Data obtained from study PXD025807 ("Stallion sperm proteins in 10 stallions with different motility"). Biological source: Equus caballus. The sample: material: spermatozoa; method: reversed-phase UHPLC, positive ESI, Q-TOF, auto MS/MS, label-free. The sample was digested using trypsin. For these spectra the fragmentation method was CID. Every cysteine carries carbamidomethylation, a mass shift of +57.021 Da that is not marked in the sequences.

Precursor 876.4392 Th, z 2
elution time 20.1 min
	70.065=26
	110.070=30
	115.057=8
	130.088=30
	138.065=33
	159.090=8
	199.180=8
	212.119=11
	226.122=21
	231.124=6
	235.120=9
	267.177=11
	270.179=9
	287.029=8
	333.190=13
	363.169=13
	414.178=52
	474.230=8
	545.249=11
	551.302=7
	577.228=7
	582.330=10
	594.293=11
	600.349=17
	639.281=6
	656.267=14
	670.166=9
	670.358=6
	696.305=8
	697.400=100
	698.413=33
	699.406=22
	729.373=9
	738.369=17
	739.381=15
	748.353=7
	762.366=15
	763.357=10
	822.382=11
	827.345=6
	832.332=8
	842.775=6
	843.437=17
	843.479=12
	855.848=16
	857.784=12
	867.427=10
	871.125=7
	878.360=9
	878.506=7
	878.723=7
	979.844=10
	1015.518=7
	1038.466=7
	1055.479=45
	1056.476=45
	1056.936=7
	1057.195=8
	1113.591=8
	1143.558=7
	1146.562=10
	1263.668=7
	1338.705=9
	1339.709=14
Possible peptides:
1. FEHPQVTTDPPGLWK (confidence 90%)
Mods: none; Chemical formula: C82H118N20O23; Calculated monoisotopic mass: 1750.8679 Da; Explained intensity: 47%; Neutral mass: 1750.864 Da; Order not fixed by the main ion series: F1-H3, P4-Q5, V6-D9, P11-L13, W14-K15
Peaks accounted for: 697.400 (y6); 414.178 (b3); 1056.476 (b9 isotope); 1055.479 (b9); 110.070 (imm H); 130.088 (y1-NH3); 70.065 (imm P); 600.349 (y5); 1339.709 (y12 isotope); 333.190 (y2); 822.382 (b7-NH3); 867.427 (parent-H2O++); 235.120 (int HP); 1338.705 (y12); 729.373 (y13-H2O++); 159.090 (imm W); 1113.591 (y10); 1038.466 (b9-NH3); 639.281 (b5)